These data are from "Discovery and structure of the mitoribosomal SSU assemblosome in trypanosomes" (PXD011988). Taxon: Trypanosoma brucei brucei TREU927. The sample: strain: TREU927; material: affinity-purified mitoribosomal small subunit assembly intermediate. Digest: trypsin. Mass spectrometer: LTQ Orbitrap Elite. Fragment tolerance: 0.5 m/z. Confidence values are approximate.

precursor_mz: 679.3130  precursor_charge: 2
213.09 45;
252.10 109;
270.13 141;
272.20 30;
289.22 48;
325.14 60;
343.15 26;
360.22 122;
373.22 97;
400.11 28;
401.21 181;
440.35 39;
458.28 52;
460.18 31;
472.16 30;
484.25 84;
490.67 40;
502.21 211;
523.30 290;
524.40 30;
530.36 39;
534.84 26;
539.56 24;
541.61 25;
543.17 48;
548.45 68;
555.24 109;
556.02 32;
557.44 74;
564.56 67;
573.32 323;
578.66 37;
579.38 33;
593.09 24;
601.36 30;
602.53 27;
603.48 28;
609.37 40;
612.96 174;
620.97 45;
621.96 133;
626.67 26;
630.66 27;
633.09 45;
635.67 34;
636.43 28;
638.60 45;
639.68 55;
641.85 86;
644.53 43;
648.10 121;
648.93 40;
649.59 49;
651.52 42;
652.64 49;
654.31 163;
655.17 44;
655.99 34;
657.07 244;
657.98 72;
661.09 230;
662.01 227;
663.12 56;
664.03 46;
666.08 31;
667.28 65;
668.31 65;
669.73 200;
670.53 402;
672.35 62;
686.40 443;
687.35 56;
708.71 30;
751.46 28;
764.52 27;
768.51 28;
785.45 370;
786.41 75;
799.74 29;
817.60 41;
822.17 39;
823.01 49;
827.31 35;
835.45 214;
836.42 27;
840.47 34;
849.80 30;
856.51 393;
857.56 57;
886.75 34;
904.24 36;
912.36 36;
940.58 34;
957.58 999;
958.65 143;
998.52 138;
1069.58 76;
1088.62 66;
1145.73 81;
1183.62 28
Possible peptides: {"DPGMTAVYYANR": "99%"}
PTMs: none | Share of listed intensity explained: 63% | From protein: Uncharacterized protein (Tb10.6k15.2640, Q38AH3) | Protein positions: 30-41 | Organism: Trypanosoma brucei | Neutral mass: 1356.611 Da
What each peak is:
b2 213.09
b3-H2O 252.10
b3 270.13
y2-NH3 272.20
y2 289.22
y3 360.22
a4 373.22
b4 401.21
b5-H2O 484.25
b5 502.21
y4 523.30
y4 isotope 524.40
b6-H2O 555.24
b6 573.32
y11-H2O++ 612.96
y11++ 621.96
b7-H2O 654.31
b7-H2O isotope 655.17
precursor-H2O++ 670.53
b7 672.35
y5 686.40
y5 isotope 687.35
y6 785.45
y6 isotope 786.41
b8 835.45
b8 isotope 836.42
y7 856.51
y7 isotope 857.56
y8 957.58
y8 isotope 958.65
b9 998.52
b10 1069.58
y9 1088.62
y10 1145.73
b11 1183.62